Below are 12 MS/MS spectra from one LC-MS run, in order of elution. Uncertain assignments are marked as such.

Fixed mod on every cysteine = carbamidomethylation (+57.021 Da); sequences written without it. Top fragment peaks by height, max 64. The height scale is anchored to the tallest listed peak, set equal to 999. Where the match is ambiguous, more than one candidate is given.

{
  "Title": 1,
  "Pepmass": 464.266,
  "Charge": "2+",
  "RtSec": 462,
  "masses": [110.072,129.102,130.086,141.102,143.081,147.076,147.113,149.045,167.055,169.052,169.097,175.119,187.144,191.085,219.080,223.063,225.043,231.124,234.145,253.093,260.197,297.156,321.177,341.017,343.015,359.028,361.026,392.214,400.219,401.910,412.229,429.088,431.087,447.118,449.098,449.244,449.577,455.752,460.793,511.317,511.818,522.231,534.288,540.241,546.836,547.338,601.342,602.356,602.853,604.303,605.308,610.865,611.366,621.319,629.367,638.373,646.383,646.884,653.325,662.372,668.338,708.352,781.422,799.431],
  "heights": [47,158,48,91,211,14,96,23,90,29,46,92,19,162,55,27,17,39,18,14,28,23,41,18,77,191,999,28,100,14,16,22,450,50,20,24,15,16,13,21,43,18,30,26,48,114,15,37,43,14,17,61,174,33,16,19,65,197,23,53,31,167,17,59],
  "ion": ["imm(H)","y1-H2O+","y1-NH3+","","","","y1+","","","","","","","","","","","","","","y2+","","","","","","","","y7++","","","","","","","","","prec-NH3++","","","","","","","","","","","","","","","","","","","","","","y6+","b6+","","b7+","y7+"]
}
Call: KHDSSILK (probable, 90%)
Molecular formula: C40H70N12O13
Calculated mass: 926.5185 Da
Backbone bonds with an ion: 4 of 7
Protein match: Proteinase inhibitor, propeptide (A0A0F7SIV6)
Organism: Phaffia rhodozyma
Probably co-isolated: SMSSAAASSK/2 at m/z 463.72, with b2+ at 219.080; y2+ at 234.145; y3+ at 321.177; y4+ at 392.214; y6+ at 534.288; y7+ at 621.319; y8+ at 708.352

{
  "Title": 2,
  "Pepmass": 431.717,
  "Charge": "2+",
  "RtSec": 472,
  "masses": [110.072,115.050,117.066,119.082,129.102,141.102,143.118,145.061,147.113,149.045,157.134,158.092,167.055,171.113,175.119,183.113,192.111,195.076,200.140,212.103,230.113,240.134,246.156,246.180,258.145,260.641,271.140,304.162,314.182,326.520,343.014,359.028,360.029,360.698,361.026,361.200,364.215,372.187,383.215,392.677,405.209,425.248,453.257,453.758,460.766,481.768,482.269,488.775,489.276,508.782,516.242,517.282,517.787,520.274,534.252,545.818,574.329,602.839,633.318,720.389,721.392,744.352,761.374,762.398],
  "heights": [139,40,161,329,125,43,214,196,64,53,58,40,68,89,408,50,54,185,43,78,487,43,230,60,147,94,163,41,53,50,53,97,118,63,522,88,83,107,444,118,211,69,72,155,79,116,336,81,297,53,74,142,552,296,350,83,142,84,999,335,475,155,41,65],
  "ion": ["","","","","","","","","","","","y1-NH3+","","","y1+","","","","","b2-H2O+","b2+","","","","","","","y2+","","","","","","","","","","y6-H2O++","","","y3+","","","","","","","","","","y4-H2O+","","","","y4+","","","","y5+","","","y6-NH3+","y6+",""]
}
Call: TQVETER (secure, 99%)
Molecular formula: C34H59N11O15
Calculated mass: 861.4192 Da
Backbone bonds with an ion: 6 of 6
Protein match: MICOS complex subunit MIC60 (A0A0F7SIR0)
Organism: Phaffia rhodozyma

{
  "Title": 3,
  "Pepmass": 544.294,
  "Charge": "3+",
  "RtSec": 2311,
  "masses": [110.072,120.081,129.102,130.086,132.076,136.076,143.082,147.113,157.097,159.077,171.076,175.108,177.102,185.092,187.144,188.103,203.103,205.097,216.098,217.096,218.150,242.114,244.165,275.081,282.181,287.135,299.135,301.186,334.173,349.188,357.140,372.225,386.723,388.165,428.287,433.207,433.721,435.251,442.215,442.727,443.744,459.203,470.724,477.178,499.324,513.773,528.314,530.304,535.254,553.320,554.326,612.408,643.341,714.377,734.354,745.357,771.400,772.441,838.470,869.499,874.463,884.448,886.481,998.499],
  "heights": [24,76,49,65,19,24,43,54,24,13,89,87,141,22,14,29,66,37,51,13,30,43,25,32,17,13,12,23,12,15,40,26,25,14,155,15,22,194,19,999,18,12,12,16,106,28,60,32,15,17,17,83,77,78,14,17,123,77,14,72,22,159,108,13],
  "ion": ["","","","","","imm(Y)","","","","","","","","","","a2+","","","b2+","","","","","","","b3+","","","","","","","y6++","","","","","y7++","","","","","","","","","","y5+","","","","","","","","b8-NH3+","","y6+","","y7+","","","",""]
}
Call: NTAVYGGVPK[+114.0429]GGQIR (probable, 90%)
Molecular formula: C70H115N23O22
Calculated mass: 1629.8587 Da
Backbone bonds with an ion: 5 of 14
Protein match: ATP-dependent RNA helicase DBP2-A (A0A0F7SPJ4)
Organism: Phaffia rhodozyma

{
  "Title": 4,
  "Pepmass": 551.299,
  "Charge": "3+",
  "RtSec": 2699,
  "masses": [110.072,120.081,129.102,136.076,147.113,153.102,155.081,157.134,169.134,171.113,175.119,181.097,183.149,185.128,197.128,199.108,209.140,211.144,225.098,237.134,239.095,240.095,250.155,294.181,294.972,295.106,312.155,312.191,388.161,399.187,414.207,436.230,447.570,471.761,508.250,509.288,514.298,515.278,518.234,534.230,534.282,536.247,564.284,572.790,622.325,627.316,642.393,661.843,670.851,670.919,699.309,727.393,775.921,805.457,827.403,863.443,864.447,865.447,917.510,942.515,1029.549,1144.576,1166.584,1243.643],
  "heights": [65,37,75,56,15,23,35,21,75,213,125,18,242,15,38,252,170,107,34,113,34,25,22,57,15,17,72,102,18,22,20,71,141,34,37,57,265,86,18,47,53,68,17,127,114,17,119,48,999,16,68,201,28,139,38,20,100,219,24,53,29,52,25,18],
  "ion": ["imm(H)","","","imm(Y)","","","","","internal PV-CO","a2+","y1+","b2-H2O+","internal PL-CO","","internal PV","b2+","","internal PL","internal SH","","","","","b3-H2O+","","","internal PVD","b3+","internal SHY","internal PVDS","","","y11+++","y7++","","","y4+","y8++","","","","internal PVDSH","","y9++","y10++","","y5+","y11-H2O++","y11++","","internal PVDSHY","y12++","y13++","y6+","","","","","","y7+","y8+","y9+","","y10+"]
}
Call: TPLPVDSHYKPIER (secure, 99%)
Molecular formula: C75H118N20O22
Calculated mass: 1650.8730 Da
Backbone bonds with an ion: 11 of 13
Protein match: GTP-binding protein AARP2 involved in 40S ribosome biogenesis (A0A0F7SK15)
Organism: Phaffia rhodozyma

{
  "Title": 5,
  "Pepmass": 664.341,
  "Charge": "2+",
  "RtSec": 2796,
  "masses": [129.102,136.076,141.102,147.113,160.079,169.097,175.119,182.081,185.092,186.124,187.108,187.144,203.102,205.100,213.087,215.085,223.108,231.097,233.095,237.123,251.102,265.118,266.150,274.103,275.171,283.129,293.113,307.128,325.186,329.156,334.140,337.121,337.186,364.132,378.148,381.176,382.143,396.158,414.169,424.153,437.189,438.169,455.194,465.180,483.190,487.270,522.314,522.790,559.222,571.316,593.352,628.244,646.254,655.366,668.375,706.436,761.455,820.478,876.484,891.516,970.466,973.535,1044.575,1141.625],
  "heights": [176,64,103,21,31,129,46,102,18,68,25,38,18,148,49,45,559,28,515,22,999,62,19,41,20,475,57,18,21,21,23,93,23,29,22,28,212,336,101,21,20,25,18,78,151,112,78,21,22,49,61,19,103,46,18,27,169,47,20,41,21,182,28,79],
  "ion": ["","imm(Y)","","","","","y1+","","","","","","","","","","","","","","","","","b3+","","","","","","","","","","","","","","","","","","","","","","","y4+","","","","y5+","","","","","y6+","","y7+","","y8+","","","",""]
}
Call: SGEYANLAPIHR (probable, 90%)
Molecular formula: C58H90N18O18
Calculated mass: 1326.6680 Da
Backbone bonds with an ion: 7 of 11
Protein match: Single-stranded DNA-binding replication protein A (RPA), medium (30 kD) subunit (A0A0F7SN40)
Organism: Phaffia rhodozyma
Probably co-isolated: GKPAPDPYLLGAK/2 at m/z 663.87, with y1+ at 147.113; b2+ at 186.124; y3+ at 275.171; y7+ at 761.455; y8+ at 876.484; y9+ at 973.535; y10+ at 1044.575; y11+ at 1141.625

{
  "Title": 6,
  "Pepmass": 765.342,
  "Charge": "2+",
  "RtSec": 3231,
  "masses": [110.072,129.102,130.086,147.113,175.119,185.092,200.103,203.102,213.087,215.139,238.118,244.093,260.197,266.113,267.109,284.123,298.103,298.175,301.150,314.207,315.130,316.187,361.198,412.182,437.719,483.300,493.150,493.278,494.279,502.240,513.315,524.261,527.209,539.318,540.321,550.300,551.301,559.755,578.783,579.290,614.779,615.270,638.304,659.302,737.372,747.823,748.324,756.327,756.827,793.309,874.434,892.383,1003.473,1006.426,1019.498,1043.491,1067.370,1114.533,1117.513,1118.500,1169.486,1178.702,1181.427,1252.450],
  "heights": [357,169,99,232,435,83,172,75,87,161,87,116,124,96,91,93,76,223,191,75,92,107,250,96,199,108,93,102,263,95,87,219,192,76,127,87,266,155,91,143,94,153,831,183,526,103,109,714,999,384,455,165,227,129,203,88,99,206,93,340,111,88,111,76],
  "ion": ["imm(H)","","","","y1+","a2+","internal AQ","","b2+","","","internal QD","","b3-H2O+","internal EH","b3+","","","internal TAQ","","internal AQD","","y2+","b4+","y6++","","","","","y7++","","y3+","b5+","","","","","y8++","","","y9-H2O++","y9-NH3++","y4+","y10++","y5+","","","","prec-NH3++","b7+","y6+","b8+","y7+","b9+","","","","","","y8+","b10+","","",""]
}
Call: [-17.0265]-QTAQDEHVNYWR (secure, 99%)
Molecular formula: C67H92N20O22
Calculated mass: 1528.6695 Da
Backbone bonds with an ion: 10 of 11
Protein match: Uncharacterized protein (A0A0F7SKI4)
Organism: Phaffia rhodozyma

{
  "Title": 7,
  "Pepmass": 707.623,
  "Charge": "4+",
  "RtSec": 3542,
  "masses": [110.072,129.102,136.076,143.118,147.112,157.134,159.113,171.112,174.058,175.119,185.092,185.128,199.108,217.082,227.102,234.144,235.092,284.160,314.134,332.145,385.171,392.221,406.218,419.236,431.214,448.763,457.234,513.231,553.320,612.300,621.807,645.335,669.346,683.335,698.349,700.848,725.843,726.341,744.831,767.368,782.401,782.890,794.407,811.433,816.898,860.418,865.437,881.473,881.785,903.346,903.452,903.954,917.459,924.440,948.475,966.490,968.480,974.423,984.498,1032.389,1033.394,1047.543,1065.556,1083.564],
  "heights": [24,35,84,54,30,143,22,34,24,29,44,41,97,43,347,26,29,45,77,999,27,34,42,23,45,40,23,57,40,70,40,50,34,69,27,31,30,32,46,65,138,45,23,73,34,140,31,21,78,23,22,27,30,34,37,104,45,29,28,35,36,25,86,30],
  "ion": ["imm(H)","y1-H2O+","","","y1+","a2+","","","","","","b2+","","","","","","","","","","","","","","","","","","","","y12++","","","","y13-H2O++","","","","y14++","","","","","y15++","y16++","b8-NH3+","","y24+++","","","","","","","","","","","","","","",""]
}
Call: ALPASK[+114.0429]AELISVDEPQHSTELHAAAK (uncertain, 60%)

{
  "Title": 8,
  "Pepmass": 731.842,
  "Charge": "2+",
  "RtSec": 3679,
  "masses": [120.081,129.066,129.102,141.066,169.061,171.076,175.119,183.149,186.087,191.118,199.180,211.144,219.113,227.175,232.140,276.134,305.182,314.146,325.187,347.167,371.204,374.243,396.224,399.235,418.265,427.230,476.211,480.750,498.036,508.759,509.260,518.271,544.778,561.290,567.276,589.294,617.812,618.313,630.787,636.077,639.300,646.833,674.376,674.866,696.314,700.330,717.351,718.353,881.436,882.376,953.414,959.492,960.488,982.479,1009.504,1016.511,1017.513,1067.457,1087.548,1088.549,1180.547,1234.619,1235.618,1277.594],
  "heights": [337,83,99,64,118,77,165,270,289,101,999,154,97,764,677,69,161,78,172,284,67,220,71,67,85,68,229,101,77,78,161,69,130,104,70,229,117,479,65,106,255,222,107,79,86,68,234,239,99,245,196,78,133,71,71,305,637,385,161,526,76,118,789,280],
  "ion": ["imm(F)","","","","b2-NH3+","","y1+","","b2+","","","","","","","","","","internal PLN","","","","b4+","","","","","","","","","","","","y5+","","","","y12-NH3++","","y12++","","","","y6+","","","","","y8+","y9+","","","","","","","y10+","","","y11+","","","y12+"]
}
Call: GQPLNAGEEMGGFR (secure, 99%)
Molecular formula: C61H95N19O21S
Calculated mass: 1461.6671 Da
Backbone bonds with an ion: 8 of 13
Protein match: Phosphatidylserine decarboxylase proenzyme 1, mitochondrial (PSD1, A0A0F7SP98)
Organism: Phaffia rhodozyma

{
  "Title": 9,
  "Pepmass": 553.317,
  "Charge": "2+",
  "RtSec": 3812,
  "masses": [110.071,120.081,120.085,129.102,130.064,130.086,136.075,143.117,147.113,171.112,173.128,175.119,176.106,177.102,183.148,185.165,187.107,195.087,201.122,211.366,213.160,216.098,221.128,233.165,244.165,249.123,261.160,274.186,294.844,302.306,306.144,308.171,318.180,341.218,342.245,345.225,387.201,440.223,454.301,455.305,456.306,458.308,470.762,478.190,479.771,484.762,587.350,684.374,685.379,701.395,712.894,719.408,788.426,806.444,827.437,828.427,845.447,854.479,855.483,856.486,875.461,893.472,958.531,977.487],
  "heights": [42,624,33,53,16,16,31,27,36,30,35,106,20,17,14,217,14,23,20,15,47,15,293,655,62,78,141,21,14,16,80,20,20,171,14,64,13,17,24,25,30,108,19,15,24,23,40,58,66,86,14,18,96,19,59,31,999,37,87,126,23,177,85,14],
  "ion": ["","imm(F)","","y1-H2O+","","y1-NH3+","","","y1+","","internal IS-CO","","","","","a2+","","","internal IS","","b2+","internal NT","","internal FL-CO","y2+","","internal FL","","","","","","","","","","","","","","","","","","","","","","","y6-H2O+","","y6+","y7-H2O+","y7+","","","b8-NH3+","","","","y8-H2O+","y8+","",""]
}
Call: VISSFLNTPK (secure, 99%)
Molecular formula: C51H84N12O15
Calculated mass: 1104.6179 Da
Backbone bonds with an ion: 5 of 9
Protein match: 2,5-diamino-6-ribosylamino-4(3H)-pyrimidinone 5'-phosphate reductase (A0A0F7SWN3)
Organism: Phaffia rhodozyma

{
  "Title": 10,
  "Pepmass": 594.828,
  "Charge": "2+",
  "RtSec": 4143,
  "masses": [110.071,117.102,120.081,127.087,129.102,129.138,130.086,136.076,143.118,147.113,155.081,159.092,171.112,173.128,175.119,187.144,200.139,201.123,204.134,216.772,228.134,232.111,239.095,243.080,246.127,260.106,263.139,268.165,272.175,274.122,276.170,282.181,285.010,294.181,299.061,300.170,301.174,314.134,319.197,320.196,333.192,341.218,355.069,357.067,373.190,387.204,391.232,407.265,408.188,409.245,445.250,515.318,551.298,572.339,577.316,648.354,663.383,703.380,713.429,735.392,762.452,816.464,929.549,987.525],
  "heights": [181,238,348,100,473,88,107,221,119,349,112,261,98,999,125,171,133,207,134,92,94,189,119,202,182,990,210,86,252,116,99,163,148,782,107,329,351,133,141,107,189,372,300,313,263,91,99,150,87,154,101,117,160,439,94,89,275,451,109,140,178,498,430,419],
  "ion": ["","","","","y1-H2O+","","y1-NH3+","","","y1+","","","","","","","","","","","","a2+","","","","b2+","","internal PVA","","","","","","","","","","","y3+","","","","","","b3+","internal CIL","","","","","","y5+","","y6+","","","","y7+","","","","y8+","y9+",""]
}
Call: VCILMGPVATK (secure, 99%)
Molecular formula: C52H93N13O14S2
Calculated mass: 1187.6406 Da
Backbone bonds with an ion: 7 of 10
Protein match: Fatty acid synthase complex subunit beta (A0A0F7SU12)
Organism: Phaffia rhodozyma

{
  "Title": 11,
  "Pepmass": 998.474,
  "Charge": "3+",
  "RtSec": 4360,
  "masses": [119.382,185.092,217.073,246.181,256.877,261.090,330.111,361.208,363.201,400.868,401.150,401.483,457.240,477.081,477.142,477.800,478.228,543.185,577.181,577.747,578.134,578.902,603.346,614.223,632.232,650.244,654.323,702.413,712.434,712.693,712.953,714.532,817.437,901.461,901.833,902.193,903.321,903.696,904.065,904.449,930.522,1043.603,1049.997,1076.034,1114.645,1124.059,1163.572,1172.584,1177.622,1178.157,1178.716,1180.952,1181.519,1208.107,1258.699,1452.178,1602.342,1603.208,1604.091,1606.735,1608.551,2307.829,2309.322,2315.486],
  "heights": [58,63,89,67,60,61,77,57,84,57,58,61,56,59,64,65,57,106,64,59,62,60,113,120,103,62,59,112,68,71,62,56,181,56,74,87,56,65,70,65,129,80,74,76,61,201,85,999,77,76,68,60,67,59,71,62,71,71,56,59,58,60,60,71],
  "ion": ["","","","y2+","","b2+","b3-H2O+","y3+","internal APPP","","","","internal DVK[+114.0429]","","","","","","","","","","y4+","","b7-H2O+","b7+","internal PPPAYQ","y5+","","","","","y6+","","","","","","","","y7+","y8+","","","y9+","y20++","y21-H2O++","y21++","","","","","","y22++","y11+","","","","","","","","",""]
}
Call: EMSSGSAPPPAYQSSEEGSALIDVK[+114.0429]DVK (probable, 90%)
Molecular formula: C126H201N33O49S
Calculated mass: 2992.3972 Da
Backbone bonds with an ion: 13 of 27
Protein match: HLH transcription factor EBF/Olf-1 and related DNA binding proteins (A0A0F7SPP8)
Organism: Phaffia rhodozyma

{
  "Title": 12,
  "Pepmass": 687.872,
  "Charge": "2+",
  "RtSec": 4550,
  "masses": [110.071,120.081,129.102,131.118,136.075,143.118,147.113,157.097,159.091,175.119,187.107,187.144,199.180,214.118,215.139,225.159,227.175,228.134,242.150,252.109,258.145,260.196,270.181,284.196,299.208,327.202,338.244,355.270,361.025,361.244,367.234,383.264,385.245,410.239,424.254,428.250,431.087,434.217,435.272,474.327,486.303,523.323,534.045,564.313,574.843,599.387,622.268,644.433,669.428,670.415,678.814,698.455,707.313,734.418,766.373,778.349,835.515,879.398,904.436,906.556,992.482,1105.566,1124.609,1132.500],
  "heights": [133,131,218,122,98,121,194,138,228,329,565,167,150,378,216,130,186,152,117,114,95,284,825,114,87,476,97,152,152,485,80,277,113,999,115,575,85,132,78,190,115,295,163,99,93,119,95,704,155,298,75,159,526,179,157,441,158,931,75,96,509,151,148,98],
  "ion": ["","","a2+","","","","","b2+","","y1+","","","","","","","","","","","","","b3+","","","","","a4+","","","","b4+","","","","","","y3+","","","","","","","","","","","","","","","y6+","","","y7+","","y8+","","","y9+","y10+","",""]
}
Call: GVLLLTAGTDCVR (secure, 99%)
Molecular formula: C58H103N17O19S
Calculated mass: 1373.7337 Da
Backbone bonds with an ion: 8 of 12
Protein match: Acetylornithine aminotransferase (A0A0F7STN9)
Organism: Phaffia rhodozyma

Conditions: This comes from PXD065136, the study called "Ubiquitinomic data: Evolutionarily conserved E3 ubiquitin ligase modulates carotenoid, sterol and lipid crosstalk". Biological source: Phaffia rhodozyma. The sample: strain: CBS 6938; material: cells; time: 12 h culture; extract: K-ε-GG ubiquitin remnant peptide enrichment. Protease used: trypsin. Instrument: Q Exactive HF-X; fragmentation: HCD.